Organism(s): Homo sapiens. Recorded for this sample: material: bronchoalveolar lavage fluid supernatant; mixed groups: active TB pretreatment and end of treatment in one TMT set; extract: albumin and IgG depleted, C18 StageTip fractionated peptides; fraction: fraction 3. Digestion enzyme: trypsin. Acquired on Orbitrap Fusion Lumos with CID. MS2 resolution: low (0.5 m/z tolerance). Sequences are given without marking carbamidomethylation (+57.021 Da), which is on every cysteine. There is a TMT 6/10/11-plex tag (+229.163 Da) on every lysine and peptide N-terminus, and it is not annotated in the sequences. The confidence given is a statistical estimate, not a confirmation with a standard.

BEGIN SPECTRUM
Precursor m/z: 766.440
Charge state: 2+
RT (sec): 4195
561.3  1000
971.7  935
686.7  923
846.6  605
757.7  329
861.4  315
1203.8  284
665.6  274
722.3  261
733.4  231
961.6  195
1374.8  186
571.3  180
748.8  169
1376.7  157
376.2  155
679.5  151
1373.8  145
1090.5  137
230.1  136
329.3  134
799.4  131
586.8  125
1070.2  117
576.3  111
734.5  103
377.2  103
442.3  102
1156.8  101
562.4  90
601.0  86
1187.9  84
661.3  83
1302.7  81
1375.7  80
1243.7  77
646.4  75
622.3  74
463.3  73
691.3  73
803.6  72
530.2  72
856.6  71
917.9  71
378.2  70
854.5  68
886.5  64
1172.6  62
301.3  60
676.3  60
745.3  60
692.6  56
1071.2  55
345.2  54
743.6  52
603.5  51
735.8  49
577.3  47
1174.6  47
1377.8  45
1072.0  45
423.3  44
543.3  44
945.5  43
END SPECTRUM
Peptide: VLEDLGDGQK
Match confidence: confident, 99%
Modifications: only the fixed ones
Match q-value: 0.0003
Protein match: Plastin-3 (PLS3, P13797)
Residues the ladder does not order: G8-Q9
Peaks accounted for: y3 561.3, b7 971.7, b4 686.7, y6 846.6, parent-H2O++ 757.7, y9 1203.8, y5 733.4, y7 961.6, b3 571.3, y1 376.2, y8 1090.5, b1 329.3, b5 799.4, y5 isotope 734.5, b2 442.3, b9 1156.8, y3 isotope 562.4, b6 856.6, a1 301.3, y4 676.3